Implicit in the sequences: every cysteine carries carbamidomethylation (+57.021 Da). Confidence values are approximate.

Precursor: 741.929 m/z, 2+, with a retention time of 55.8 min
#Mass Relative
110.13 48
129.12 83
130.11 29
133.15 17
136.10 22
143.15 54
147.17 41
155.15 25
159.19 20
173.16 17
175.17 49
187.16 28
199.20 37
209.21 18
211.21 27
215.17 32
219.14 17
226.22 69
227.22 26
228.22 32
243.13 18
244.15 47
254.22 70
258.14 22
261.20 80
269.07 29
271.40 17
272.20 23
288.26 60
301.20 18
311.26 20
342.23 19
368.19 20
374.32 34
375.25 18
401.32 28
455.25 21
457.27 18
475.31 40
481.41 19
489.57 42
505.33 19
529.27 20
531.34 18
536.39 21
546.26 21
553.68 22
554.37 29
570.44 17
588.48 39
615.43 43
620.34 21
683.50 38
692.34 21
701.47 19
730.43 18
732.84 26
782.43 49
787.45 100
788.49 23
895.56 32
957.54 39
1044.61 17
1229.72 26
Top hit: [+26.0157]-VQGKDEVILTLNK 75% or none of these 25%
Precursor neutral mass: 1481.843 Da
Peak identities:
147.17: y1
261.20: y2
374.32: y3
475.31: y4
588.48: y5
701.47: y6
1044.61: y9
1229.72: y11
615.43: y11^2
254.22: b2
311.26: b3
554.37: b5
782.43: b7
895.56: b8
129.12: y1-H2O
243.13: y2-H2O
244.15: y2-NH3
570.44: y5-H2O
536.39: b5-H2O
226.22: a2
342.23: b6^2 or y6-H2O^2
732.84: precursor-H2O^2

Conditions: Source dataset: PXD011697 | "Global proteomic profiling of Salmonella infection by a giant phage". The sample under study is from Salmonella phage SPN3US. The sample: material: cells; medium: M9CA medium with glucose. Enzyme: trypsin. MS/MS acquired on Orbitrap Fusion Lumos. Fragments were measured at unit resolution, so match them within 0.5 m/z.